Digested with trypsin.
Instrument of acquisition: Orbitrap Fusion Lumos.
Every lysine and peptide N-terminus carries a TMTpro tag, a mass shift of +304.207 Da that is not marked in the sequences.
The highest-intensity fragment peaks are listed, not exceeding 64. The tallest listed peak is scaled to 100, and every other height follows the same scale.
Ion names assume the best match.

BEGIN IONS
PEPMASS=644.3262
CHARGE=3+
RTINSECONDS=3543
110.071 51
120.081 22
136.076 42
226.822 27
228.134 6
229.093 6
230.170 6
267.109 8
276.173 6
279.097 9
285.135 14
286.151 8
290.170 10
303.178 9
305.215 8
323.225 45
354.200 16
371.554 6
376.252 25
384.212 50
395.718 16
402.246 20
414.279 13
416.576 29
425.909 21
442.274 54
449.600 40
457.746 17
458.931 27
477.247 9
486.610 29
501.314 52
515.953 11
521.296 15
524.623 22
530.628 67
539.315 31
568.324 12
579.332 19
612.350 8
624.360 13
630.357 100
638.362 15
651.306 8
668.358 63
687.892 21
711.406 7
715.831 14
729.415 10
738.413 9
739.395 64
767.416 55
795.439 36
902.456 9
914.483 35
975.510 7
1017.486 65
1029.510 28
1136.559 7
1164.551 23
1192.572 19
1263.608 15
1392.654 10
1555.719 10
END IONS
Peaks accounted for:
mz,ion
303.178,y2 +QR
402.246,y3 +V
501.314,y4 +V
630.357,y5 +E
767.416,y6 +H
384.212,y6^2
914.483,y7 +F
457.746,y7^2
1029.510,y8 +D
1192.572,y9 +Y
1263.608,y10 +A
1392.654,y11 +E
1555.719,y12 +Y
376.252,b1 +A
539.315,b2 +Y
668.358,b3 +E
739.395,b4 +A
902.456,b5 +Y
1017.486,b6 +D
1164.551,b7 +F
651.306,b8^2 +H
715.831,b9^2 +E
286.151,y2-17
612.350,y5-18
1136.559,a7
228.134,int VQ
267.109,int HE
279.097,int YD
285.135,int FH
110.071,immonium H
120.081,immonium F
136.076,immonium Y
305.215,cleaved tag
Assignment: AYEAYDFHEVVQR (confidence 99%)
Mods: only the fixed ones; Monoisotopic mass: 1929.9546 Da; Mass error: +1.1 ppm; Explained intensity: 59%; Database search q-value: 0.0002; Precursor neutral mass: 1929.957 Da; Residues the ladder does not order: Q12-R13